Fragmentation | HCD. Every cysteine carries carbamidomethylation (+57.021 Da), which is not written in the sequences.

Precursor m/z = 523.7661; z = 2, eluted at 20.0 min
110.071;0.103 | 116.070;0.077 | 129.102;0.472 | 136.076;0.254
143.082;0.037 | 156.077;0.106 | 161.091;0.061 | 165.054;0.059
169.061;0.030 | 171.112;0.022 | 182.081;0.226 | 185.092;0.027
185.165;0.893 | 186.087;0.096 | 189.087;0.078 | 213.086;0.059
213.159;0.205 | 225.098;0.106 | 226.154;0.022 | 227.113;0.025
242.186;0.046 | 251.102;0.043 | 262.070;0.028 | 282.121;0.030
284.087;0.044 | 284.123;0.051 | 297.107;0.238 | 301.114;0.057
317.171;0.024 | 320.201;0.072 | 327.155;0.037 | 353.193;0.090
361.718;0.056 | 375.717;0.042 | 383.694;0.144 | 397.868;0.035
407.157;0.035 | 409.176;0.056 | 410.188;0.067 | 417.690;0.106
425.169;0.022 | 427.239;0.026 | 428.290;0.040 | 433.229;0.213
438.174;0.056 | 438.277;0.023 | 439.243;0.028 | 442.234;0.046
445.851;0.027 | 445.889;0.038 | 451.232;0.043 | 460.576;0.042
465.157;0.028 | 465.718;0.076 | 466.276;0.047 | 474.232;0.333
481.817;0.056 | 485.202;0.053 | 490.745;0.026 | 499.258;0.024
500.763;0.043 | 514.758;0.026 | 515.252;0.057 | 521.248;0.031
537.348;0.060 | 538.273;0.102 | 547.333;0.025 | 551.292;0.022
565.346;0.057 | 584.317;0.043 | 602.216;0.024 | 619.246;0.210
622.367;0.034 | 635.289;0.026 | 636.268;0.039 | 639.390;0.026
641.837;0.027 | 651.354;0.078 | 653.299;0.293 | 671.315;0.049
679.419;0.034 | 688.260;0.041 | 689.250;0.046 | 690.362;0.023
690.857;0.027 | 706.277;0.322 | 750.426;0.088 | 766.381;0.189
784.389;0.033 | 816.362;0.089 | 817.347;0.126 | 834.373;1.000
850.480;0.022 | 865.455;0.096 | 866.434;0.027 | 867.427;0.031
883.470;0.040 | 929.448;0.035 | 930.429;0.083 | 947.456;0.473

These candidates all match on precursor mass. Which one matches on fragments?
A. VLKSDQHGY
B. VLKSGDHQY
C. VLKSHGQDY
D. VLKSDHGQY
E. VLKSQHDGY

Answer: C
Series b and y, matched ions: 11 for A, 11 for B, 17 for C, 11 for D and 11 for E.

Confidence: 0.99
Fragment matches:
  110.071 H immonium
  136.076 Y immonium
  182.081 y1
  185.165 a2
  186.087 int(GQ)
  213.159 b2
  225.098 int(SH)
  242.186 int(LK)
  282.121 int(SHG)
  297.107 y2
  301.114 int(GQD)
  353.193 int(KSH)
  375.717 b7++
  407.157 y3-H2O
  409.176 y7-NH3++
  417.690 y7++
  425.169 y3
  428.290 b4
  433.229 b8++
  438.174 int(HGQD)
  465.157 y4-NH3
  465.718 y8-NH3++
  466.276 int(LKSH)
  474.232 y8++
  514.758 p-H2O++
  515.252 p-NH3++
  537.348 a5
  547.333 b5-H2O
  565.346 b5
  602.216 y5-NH3
  619.246 y5
  622.367 b6
  689.250 y6-NH3
  706.277 y6
  750.426 b7
  816.362 y7-H2O
  817.347 y7-NH3
  834.373 y7
  865.455 b8
  929.448 y8-H2O
  930.429 y8-NH3
  947.456 y8